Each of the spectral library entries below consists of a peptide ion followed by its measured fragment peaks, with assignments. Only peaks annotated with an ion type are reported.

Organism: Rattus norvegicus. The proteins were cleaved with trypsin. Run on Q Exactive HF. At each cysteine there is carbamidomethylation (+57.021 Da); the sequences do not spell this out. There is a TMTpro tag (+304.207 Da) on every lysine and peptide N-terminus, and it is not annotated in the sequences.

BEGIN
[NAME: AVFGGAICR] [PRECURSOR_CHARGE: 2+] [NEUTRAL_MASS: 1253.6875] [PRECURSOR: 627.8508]
| Mass | I | ion |
| --- | --- | --- |
| 112.087 | 27 | immonium R-NH3 |
| 120.081 | 19 | immonium F |
| 158.092 | 36 | y1-NH3 |
| 175.119 | 185 | y1 |
| 305.214 | 48 | intact tag |
| 318.123 | 142 | y2-NH3 |
| 333.156 | 42 | int(FGGA) |
| 335.149 | 40 | y2 |
| 348.257 | 44 | a1 |
| 376.251 | 142 | b1 |
| 431.206 | 43 | y3-NH3 |
| 475.320 | 111 | b2 |
| 519.271 | 19 | y4 |
| 576.293 | 38 | y5 |
| 616.287 | 29 | y6-NH3 |
| 622.386 | 39 | b3 |
| 633.313 | 70 | y6 |
| 679.410 | 26 | b4 |
| 736.431 | 136 | b5 |
| 763.355 | 37 | y7-NH3 |
| 779.474 | 55 | a6 |
| 780.382 | 118 | y7 |
| 807.468 | 261 | b6 |
| 879.450 | 125 | y8 |
| 920.551 | 65 | b7 |
| 1254.694 | 999 | precursor |
END
Estimated probability: 0.99

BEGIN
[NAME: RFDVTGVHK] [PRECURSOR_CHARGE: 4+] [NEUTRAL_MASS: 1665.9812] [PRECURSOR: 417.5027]
| Mass | I | ion |
| --- | --- | --- |
| 110.071 | 999 | immonium H |
| 120.081 | 58 | immonium F |
| 231.161 | 24 | b1^2 |
| 305.215 | 142 | intact tag |
| 411.743 | 17 | b4^2 |
| 451.320 | 450 | y1 |
| 570.369 | 33 | y2-H2O |
| 588.379 | 381 | y2 |
| 706.385 | 65 | b3-NH3 |
| 723.411 | 257 | b3 |
| 744.469 | 18 | y4 |
| 805.453 | 20 | b4-NH3 |
| 845.516 | 23 | y5 |
| 905.516 | 24 | b5-H2O |
| 923.527 | 51 | b5 |
| 952.554 | 104 | a6 |
| 962.539 | 33 | b6-H2O |
| 963.524 | 20 | b6-NH3 |
| 980.549 | 662 | b6 |
| 1051.622 | 395 | a7 |
| 1079.618 | 231 | b7 |
| 1188.680 | 26 | y8-H2O |
| 1216.674 | 36 | b8 |
| 1666.989 | 80 | precursor |
END
Estimated probability: 0.99

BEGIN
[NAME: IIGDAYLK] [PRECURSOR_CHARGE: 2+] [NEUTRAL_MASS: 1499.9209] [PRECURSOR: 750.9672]
| Mass | I | ion |
| --- | --- | --- |
| 136.076 | 41 | immonium Y |
| 305.214 | 202 | intact tag |
| 390.304 | 177 | a1 |
| 418.299 | 429 | b1 |
| 451.320 | 358 | y1 |
| 531.383 | 162 | b2 |
| 564.404 | 179 | y2 |
| 588.404 | 40 | b3 |
| 703.431 | 324 | b4 |
| 727.468 | 132 | y3 |
| 774.469 | 196 | b5 |
| 798.505 | 237 | y4 |
| 909.537 | 69 | a6 |
| 913.533 | 48 | y5 |
| 937.532 | 241 | b6 |
| 970.553 | 204 | y6 |
| 1050.617 | 151 | b7 |
| 1083.638 | 220 | y7 |
| 1500.929 | 999 | precursor |
END
Estimated probability: 0.99